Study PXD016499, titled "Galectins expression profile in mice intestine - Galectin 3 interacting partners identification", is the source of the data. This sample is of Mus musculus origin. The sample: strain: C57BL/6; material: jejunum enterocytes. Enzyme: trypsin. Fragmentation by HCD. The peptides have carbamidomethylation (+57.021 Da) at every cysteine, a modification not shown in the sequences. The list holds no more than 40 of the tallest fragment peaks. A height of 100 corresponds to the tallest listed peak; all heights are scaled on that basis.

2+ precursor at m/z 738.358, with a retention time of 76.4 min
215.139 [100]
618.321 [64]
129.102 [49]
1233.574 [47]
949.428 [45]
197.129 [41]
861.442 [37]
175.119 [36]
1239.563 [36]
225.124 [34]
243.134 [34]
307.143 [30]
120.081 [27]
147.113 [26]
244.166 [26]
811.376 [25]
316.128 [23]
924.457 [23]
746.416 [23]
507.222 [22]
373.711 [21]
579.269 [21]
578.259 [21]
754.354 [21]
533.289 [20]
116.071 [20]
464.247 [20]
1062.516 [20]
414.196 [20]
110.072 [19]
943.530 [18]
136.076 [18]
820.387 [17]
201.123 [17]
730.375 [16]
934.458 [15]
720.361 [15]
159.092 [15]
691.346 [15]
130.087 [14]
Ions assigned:
  147.113 y1 +K
  307.143 y2 +C
  507.222 y4 +AE
  578.259 y5 +A
  691.346 y6 +L
  820.387 y7 +E
  949.428 y8 +E
  1062.516 y9 +I
  1233.574 y11 +GN
  243.134 b2 +[Acetyl]-TV
  414.196 b4 +GN
  129.102 y1-H2O
  130.087 y1-NH3
  225.124 b2-H2O
  116.071 a1
  215.139 a2
Potential peptides:
1. [Acetyl]-TVGNIEELAAECK (confidence 75%)
2. other (confidence 25%)
Measured neutral mass: 1474.701 Da